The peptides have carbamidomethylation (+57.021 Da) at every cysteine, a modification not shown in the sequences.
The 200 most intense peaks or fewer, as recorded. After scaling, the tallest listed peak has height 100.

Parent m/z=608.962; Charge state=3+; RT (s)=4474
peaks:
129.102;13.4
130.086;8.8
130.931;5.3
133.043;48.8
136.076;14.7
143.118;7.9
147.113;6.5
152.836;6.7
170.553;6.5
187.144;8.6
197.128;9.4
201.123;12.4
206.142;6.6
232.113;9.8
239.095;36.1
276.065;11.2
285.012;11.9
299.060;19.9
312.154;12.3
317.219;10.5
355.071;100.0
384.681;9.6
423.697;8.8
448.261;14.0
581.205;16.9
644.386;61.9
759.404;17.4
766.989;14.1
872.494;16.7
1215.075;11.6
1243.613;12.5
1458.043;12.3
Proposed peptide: TCDFGLCVLDPVMVAK
Chance of being right: 90%
PTMs: only the fixed ones; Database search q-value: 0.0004; Source protein: Hydroxymethylpyrimidine/phosphomethylpyrimidine kinase (thiD, O25515); Organism: Helicobacter pylori; Measured neutral mass: 1823.864 Da
Peak identities: 129.102 is y1-18, 130.086 is y1-17, 133.043 is imm(C(cam)), 147.113 is y1, 201.123 is y2-17, 312.154 is int. DPV, 317.219 is y3, 448.261 is y4, 581.205 is b5, 644.386 is y6, 759.404 is y7, 872.494 is y8

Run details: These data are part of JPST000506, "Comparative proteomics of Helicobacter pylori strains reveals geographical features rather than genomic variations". Digest: trypsin.